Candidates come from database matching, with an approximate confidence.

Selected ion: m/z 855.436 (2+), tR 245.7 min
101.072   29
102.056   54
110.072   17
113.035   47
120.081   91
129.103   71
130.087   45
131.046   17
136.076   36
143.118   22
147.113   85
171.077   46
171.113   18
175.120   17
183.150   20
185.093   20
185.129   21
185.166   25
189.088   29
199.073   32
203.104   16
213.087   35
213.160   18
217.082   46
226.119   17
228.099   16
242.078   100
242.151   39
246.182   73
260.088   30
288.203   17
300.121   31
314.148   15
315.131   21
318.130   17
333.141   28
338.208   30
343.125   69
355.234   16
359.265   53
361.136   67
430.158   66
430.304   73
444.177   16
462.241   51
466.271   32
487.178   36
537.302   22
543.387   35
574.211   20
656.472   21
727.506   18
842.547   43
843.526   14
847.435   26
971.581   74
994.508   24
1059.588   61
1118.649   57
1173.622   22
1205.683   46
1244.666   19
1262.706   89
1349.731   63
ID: (+43.01)-SETSGSFEDALLAIVK
Probability: 0.99
PTMs: carbamylation on the N-terminus
Cleavages seen: 14 of 15
Taxon: Homo sapiens
Precursor neutral mass: 1708.857 Da
Order not fixed by the main ion series: E8-D9
Peak labels: {"E immonium": 102.056, "F immonium": 120.081, "y(1)-H2O": 129.103, "y(1)-NH3": 130.087, "b(1)": 131.046, "y(1)": 147.113, "int TS-H2O": 171.077, "int AL": 185.129, "int IV-CO": 185.166, "int TS": 189.088, "int IV": 213.160, "b(2)-H2O": 242.078, "y(2)": 246.182, "b(2)": 260.088, "int ETS-H2O": 300.121, "int ETS": 318.130, "a(3)": 333.141, "b(3)-H2O": 343.125, "y(3)": 359.265, "b(3)": 361.136, "b(4)-H2O": 430.158, "y(4)": 430.304, "b(5)-H2O": 487.178, "y(5)": 543.387, "b(6)-H2O": 574.211, "y(6)": 656.472, "y(7)": 727.506, "y(9)": 971.581, "y(10)": 1118.649, "y(11)": 1205.683, "y(12)": 1262.706, "y(13)": 1349.731}

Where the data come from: The sample comes from Homo sapiens. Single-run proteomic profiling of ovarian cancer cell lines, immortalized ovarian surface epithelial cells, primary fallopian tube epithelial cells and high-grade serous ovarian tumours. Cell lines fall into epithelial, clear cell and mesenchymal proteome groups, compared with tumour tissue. The sample: material: cell line; strain: IGROV1. Digested with trypsin. Fragmentation | HCD.